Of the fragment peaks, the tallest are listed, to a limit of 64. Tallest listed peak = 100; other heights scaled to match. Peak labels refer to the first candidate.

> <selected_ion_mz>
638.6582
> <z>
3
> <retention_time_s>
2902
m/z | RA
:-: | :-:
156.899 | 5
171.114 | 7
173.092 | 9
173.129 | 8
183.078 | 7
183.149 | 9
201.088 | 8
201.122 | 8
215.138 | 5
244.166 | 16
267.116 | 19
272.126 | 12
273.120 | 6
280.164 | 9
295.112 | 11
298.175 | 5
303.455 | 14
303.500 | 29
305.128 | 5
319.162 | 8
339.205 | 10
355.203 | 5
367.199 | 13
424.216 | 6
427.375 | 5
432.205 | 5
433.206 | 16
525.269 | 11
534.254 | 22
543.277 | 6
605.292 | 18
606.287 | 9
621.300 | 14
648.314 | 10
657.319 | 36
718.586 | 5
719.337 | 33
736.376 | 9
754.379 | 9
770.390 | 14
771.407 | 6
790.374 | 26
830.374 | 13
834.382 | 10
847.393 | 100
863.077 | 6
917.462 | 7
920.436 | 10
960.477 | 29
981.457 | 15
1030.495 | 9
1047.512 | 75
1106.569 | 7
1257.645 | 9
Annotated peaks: {"319.162": "y3 +GDK", "433.206": "y4 +N", "534.254": "y5 +T", "605.292": "y6 +A", "719.337": "y7 +N", "790.374": "y8 +A", "847.393": "y9 +G", "960.477": "y10 +L", "1047.512": "y11 +S", "1257.645": "y13 +PL", "201.088": "b2 +EA", "272.126": "b3 +A", "543.277": "b6 +LGT", "657.319": "b7 +N", "754.379": "b8 +P", "830.374": "y9-NH3", "1030.495": "y11-NH3", "183.078": "b2-H2O", "367.199": "b4-H2O", "424.216": "b5-H2O", "525.269": "b6-H2O", "173.092": "a2", "171.114": "internal-LG", "173.129": "internal-LS-CO", "201.122": "internal-LS", "273.120": "internal-GTN", "280.164": "internal-PLS-H2O", "298.175": "internal-PLS"}
Putative IDs: {"EAALGTNPLSLGANATNGDK": 0.99}
Modified residues: none; Formula: C79H132N24O31; Precursor mass error: +2.0 ppm; Explained intensity: 67%; Observed mass: 1912.953 Da

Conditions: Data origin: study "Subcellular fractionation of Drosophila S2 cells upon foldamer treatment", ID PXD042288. Species sampled: Drosophila melanogaster. The study examines how synthetic foldamers that mimic double-stranded DNA affect the chromatin-bound proteome, with a focus on interference with the origin recognition complex. Drosophila cells were grown with 10 µM foldamer or without foldamer for 48 h, then separated into subcellular fractions for proteomic comparison. Conditions of this sample: material: cultured cells; medium: Schneider's Drosophila medium; time: 48 h. Protease for the digest: trypsin. Instrument: Q Exactive HF (fragmentation by HCD).